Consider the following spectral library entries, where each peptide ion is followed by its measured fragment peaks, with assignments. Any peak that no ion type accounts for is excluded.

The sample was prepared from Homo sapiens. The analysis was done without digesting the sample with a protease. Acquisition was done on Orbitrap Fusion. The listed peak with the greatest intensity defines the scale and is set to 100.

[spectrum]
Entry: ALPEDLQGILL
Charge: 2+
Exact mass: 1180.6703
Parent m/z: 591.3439
#MZ	Rel. Int.	ion
86.0948	52.93	immonium L/I
132.1017	14.90	y1
157.1332	14.42	a2
185.1284	9.69	b2
227.1026	7.89	int. PE
242.1498	2.76	int. LQ
245.1858	46.04	y2
284.1963	3.47	int. GIL
342.1295	29.49	int. PED
357.1762	2.05	int. DLQ
415.2918	5.89	y4
455.2141	12.67	int. LPED
508.2406	2.93	b5-H2O
543.3510	7.77	y5
582.3376	5.57	p-H2O^2
583.2733	12.26	int. PEDLQ
639.3341	8.80	b6
640.2937	16.56	int. PEDLQG
656.4376	4.12	y6
767.3933	17.79	b7
771.4604	3.52	y7
824.4160	29.79	b8
937.4996	100.00	b9
997.5588	15.95	y9
1050.5820	60.84	b10
Reliability: 0.99

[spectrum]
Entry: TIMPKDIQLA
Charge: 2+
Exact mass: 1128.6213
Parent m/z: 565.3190
#MZ	Rel. Int.	ion
84.0445	5.21	immonium Q-NH3
84.0815	3.85	immonium K-NH3
86.0969	35.06	immonium L/I
101.0717	8.45	immonium Q
104.0537	6.15	immonium M
187.1461	68.07	a2
203.1412	13.98	y2
215.1416	40.92	b2
226.1576	6.10	int. PK
229.1207	4.46	int. DI
341.1857	5.59	int. PKD
346.1832	11.10	b3
426.2760	2.55	y4-H2O
454.2716	5.18	int. PKDI
472.2281	4.82	int. MPKD
556.3197	3.64	p-H2O^2
582.3317	17.20	int. PKDIQ
686.3624	2.57	b6
695.4164	13.34	int. PKDIQL
767.4401	4.11	y7-NH3
784.4652	57.91	y7
799.4474	5.34	b7
898.4816	2.32	y8-NH3
915.5070	85.60	y8
927.5065	64.60	b8
1011.5602	22.56	y9-NH3
1129.6399	100.00	p
Reliability: 0.99

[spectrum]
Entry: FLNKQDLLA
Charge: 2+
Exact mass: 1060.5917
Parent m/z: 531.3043
#MZ	Rel. Int.	ion
84.0448	1.57	immonium Q-NH3
84.0811	4.18	immonium K-NH3
86.0969	36.43	immonium L/I
120.0814	20.95	immonium F
203.1408	5.63	y2
233.1668	13.48	a2
243.1470	1.68	int. NK
261.1622	9.11	b2
357.1793	1.20	int. QDL
373.6989	1.42	b6^2
375.2058	1.56	b3
486.2347	2.07	int. NKQD
522.3081	2.15	p-H2O^2
631.3624	2.51	b5
746.3894	10.56	b6
801.4556	16.06	y7
831.4752	7.56	a7
842.4483	4.34	b7-NH3
859.4745	38.60	b7
944.5632	5.70	a8
955.5339	6.26	b8-NH3
972.5524	23.08	b8
1061.6106	100.00	p
Reliability: 0.99